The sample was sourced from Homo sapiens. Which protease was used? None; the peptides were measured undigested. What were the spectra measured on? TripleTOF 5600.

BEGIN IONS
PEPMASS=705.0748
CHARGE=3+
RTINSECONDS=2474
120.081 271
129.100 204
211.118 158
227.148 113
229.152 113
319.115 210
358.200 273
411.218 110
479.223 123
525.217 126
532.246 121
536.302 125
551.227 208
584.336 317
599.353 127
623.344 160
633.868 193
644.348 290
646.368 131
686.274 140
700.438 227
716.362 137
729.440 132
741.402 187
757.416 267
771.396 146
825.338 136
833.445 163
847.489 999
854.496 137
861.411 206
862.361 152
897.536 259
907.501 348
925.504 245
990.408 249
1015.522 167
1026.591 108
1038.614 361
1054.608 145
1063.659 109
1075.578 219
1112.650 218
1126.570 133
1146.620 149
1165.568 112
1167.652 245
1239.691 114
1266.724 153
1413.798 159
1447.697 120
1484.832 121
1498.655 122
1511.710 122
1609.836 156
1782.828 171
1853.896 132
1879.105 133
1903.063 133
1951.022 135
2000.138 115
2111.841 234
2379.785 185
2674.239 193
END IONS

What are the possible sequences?
IPVSRGFPIAEVFTLKPLE
Assignment confidence: 0.99
Next best: none

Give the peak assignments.
358.200 y3, 700.438 y6, 847.489 y7, 1075.578 y9, 1146.620 y10, 1903.063 y17, 2000.138 y18, 757.416 b7, 854.496 b8, 1038.614 b10, 1167.652 b11, 584.336 b11^2, 1266.724 b12, 633.868 b12^2, 1413.798 b13, 536.302 b5-17, 729.440 a7, 644.348 int(PVSRGF), 120.081 immonium F

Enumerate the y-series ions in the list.
y3, y6, y7, y9, y10, y17 and y18.